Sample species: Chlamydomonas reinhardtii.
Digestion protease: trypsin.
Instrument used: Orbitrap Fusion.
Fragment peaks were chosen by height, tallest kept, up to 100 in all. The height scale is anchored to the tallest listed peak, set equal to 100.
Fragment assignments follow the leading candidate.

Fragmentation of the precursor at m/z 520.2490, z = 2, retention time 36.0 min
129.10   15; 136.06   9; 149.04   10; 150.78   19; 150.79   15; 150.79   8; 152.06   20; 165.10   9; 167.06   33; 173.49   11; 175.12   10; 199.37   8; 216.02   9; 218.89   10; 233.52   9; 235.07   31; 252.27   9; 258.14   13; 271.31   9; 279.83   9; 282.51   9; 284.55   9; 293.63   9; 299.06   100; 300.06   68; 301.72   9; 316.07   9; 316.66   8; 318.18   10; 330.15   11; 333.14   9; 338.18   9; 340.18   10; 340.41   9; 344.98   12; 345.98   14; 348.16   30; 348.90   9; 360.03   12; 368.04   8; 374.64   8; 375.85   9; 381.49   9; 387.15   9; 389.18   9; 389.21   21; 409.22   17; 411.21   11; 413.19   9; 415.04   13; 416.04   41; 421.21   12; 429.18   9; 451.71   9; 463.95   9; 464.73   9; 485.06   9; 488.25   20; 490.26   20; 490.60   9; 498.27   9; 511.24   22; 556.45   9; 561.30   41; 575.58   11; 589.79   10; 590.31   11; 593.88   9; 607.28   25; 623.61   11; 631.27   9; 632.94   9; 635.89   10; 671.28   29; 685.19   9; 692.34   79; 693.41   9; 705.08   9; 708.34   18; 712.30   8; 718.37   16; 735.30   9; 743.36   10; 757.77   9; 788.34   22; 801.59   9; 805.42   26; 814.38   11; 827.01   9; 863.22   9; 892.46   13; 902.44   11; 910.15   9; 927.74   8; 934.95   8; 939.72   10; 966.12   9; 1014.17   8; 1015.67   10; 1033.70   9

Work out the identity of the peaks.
{"y(1)-H2O": 129.10, "b(2)": 235.07, "y(4)": 318.18, "b(3)-H2O": 330.15, "b(3)": 348.16, "y(5)": 389.21, "precursor-CH4SO++": 488.25, "y(6)": 490.26, "precursor-H2O++": 511.24, "y(7)": 561.30, "y(8)": 692.34, "y(9)": 805.42, "y(10)": 892.46}

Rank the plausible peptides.
M(ox)SIMATAGGGK - confident

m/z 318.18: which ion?
m/z 318.18 is due to y(4), that is, the last 4 residues (GGGK), charge 1+.

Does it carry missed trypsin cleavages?
It has none.